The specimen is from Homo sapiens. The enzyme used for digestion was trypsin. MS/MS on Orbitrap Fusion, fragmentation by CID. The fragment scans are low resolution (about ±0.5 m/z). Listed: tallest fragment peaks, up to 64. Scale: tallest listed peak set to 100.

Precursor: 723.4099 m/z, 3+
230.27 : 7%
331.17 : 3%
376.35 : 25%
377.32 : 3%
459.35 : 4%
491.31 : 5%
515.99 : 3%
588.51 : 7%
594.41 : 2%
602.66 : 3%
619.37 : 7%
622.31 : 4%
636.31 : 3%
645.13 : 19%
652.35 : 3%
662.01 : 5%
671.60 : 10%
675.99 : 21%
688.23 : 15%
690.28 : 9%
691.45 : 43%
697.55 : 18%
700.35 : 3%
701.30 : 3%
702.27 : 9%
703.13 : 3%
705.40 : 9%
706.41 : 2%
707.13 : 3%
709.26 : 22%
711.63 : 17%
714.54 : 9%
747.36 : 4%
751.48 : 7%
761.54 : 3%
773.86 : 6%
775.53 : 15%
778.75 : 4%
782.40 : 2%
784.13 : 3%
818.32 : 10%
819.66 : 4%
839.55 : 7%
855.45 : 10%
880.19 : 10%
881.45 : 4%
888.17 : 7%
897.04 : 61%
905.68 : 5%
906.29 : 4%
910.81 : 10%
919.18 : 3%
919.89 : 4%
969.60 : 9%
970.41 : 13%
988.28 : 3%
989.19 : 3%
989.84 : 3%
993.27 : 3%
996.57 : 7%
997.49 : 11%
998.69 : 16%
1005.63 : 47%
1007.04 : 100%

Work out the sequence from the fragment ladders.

A precursor at m/z 723.4099 with charge 3+ means a neutral mass of 2167.208 Da.

y ladder (C-terminus first), start = water + proton (19.018):
y2 491.31: +472.29 = maybe D + K(+229.16); order not shown
y3 619.37: +128.06 = Q
y4 747.36: +127.99 = Q
y5 818.32: +70.96 = A
Intact peptide (MH+) less the final y ion: 1349.90 = an unresolved gap

b ladder, read from the N-terminal end, beginning with a proton (1.007):
b1 331.17: +330.16 = T with the terminal +229.16
b2 459.35: +128.18 = Q
b3 622.31: +162.96 = Y
b4 751.48: +129.17 = E
b5 880.19: +128.71 = E
b6 993.27: +113.08 = L/I

Between the cleavages of b 993.27 and y 818.32, by the precursor mass: 357.63 = K(+229.16)

Result: (+229.16)-TQYEELK(+229.16)AQQ[472.29 Da], incomplete where a mass is shown. Any L could be I.

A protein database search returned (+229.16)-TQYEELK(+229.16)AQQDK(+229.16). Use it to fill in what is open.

472.29 = DK(+229.16) (calculated 472.285)
The peptide's calculated mass is 2167.209 Da.

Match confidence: 0.99
What each peak is: b11^2 897.04, y1 or b4^2 376.35, y8^2 709.26, b7^2 675.99, y7^2 645.13, b8^2 711.63, b9^2 775.53, y10^2 855.45, y5 818.32, b5 880.19, b8-18^2 702.27, y3 619.37, b4 751.48, b10^2 839.55, y9^2 773.86, y2 491.31, y4 747.36, b3 622.31, b2 459.35, b6 993.27, b1 331.17